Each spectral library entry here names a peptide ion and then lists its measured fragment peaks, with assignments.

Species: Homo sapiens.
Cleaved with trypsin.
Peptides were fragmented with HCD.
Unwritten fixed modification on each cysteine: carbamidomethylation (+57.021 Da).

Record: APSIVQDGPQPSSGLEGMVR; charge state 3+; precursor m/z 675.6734
101.072 9 Imm-Q
102.056 6 Imm-E
110.072 40
115.087 19
120.081 15
129.103 24
130.087 13
136.076 21
141.102 9 a2
147.113 19
157.098 13 internal PS-CO
167.082 7 internal PS-H2O
169.097 8 b2
173.129 15 internal SI-CO
175.119 22 y1
183.113 10 internal SI-H2O
185.093 15 internal PS
187.144 5
201.124 30 internal SI
215.140 5
226.119 21 internal PQ
228.135 6 a3
242.150 8
244.093 5 internal QD
246.182 6
254.114 8
256.130 8 b3
257.140 13
283.141 6 internal GPQ
284.161 13
285.135 19
302.172 11
341.219 8 a4
351.204 8 b4-H2O
369.214 12 b4
386.222 11
397.245 11 internal PSIV
398.167 6 internal QDGP
410.222 6
440.287 7 a5
462.250 27 y4
468.284 18 b5
488.320 7
516.762 29 y10++
525.305 6 internal PSIVQ
526.227 5
591.293 27 y5
596.342 12 b6
704.378 9 y6
711.369 12 b7
750.381 9 b8-H2O
761.399 26 y7
768.390 36 b8
771.438 53
848.432 43 y8
882.473 7
935.484 51
945.448 6
993.502 18 b10
1014.508 12 y10-H2O
1015.493 5 y10-NH3
1032.516 100 y10
1064.540 22
1211.608 10
Est. probability: 99%

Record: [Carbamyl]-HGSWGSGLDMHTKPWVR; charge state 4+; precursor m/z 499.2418
104.053 13 Imm-M
110.072 100 Imm-H
120.081 19
129.102 33
130.065 76
136.076 10
143.081 10
143.118 30 internal GL-CO
145.061 14 internal GS
147.113 13
153.077 27 a1
159.092 31 Imm-W
171.112 15 internal GL
175.119 35 y1
181.072 24 b1
186.124 21
191.085 8
195.088 16
199.181 19
220.606 29
221.271 15
233.595 20
238.094 14 b2
239.114 10 internal HT
242.109 13
269.106 18 internal MH
275.087 10
279.162 12 y4++
282.119 9
284.138 8 internal PW
286.139 14 internal GLD
308.098 14
325.126 19 b3
384.134 9 internal DMH
439.170 11
453.258 26 y7-H2O++
460.265 11 y3
462.264 40 y7++
463.205 8
481.218 11
518.780 9 y8-H2O++
525.217 11
527.786 22 y8++
533.190 8
540.292 8 y4-NH3
550.213 15 b5-H2O
557.320 85 y4
568.225 10 b5
576.292 9 y9-H2O++
585.296 42 y9++
641.841 13 y10++
651.257 8
670.353 31 y11++
685.412 35 y5
713.864 14 y12++
742.376 13 y13++
742.880 13 y13++ M+1
770.372 19
778.414 9
782.449 11
783.450 23
786.462 59 y6
884.461 11
923.523 21 y7
Est. probability: 99%

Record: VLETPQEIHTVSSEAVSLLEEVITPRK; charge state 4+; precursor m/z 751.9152
213.088 8
213.160 61 b2
215.139 9 internal IT
226.119 9 internal PQ
243.134 18 internal LE
244.166 15
315.203 9
342.203 13 b3
355.161 13 internal PQE
400.267 31 y3
443.250 12 b4
501.315 53 y4
511.326 14
542.824 8 y9++
590.286 15
614.400 54 y5
625.364 10
640.812 9
674.328 13
674.830 13
683.337 12
705.329 9
713.468 40 y6
714.483 16
719.402 10
724.853 10
738.453 9
783.393 9
787.409 8
789.375 9
805.426 10
839.306 8
842.513 53 y7
846.921 8
854.795 27 y23+++
879.477 11 y16++
879.992 8
886.429 8
888.478 20 y24+++
896.475 16
924.514 31
925.508 38
925.805 11
926.154 17
931.503 13 y25+++
969.530 12
971.554 100 y8
979.539 10 y18++
980.054 9
993.498 9
995.548 13
996.559 14
1048.082 16 y19++
1049.068 13
1084.637 66 y9
1104.613 9 y20++
1179.570 8
1197.730 13 y10
1198.717 12
1278.631 11
1280.613 8
1281.687 11 y23++
1284.753 47 y11
1383.823 8 y12
Est. probability: 90%

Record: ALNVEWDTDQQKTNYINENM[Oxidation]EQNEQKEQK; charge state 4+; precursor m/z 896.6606
101.071 11 Imm-Q
126.055 12
129.102 28 y1-H2O
130.065 31
130.086 8 y1-NH3
136.075 11 Imm-Y
138.055 65
141.102 8
147.112 13 y1
157.133 100 a2
159.091 9 Imm-W
168.065 42
169.097 8
185.128 55 b2
186.076 13
186.123 56 internal NV-CO
204.086 42
209.103 12
214.118 33 internal NV
228.133 14 internal LN
229.116 7 internal VE
244.091 6 internal DQ
258.143 8 y2-NH3
275.170 11 y2
298.117 8
299.171 84 b3
343.160 17 internal NVE
366.138 22
370.243 18 a4
386.201 10 y3-H2O
398.238 23 b4
404.213 8 y3
510.254 7 b5-NH3
527.280 10 b5
532.306 11 y4
660.365 7 y5
711.311 8 y11++
775.836 9 y12++
832.857 12 y13++
864.420 11
887.419 11
889.399 10 y14++
898.418 6
903.430 8
919.414 10 y22+++
957.753 7 y23+++
958.088 14 y23+++ M+1
967.955 10
970.920 9 y15++
998.440 13
1014.111 8
1014.442 20
1019.786 25 y24+++
1035.779 7
1041.469 12
1056.789 15
1062.795 22 y25+++
1078.467 10 y17++
1095.801 11
1112.821 6
1133.824 7 y27+++
1142.512 10 y18++
1160.545 8 y9
1436.604 10
Est. probability: 99%

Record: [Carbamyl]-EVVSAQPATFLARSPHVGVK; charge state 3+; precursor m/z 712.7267
147.113 5 y1
159.077 4 internal SA
169.134 5
171.149 5
173.056 72 b1
187.108 6 internal VS
201.123 5
229.119 4
230.077 9
244.129 10 a2
272.124 78 b2
287.135 5 internal SAQ
303.202 12 y3
343.197 5 a3
359.120 10
371.192 23 b3
386.203 4 internal VSAQ
402.271 9 y4
440.214 11 b4-H2O
458.234 5
494.297 4
511.251 7 b5-H2O
578.260 11
617.839 5
636.391 5
667.373 5
715.315 6
723.410 5 y7
731.425 6 y14-H2O++
731.916 7 y14-NH3++
732.407 7
733.395 4
740.426 86 y14++
741.590 8
741.791 7
741.996 4
760.909 4
764.412 4
795.452 9 y15-H2O++
795.943 21 y15-NH3++
804.457 21 y15++
810.442 8
810.933 7
821.423 4
826.477 4
834.510 6
839.973 29 y16++
860.470 4
874.488 7 y17-H2O++
874.985 9 y17-NH3++
883.490 100 y17++
910.499 5
926.495 5
933.024 43 y18++
950.557 8 y9
982.562 11 y19++
1063.644 5 y10
1078.587 5
1153.569 4
1210.703 5 y11
1311.753 6 y12
1364.717 4
1463.787 7
1479.846 22 y14
Est. probability: 99%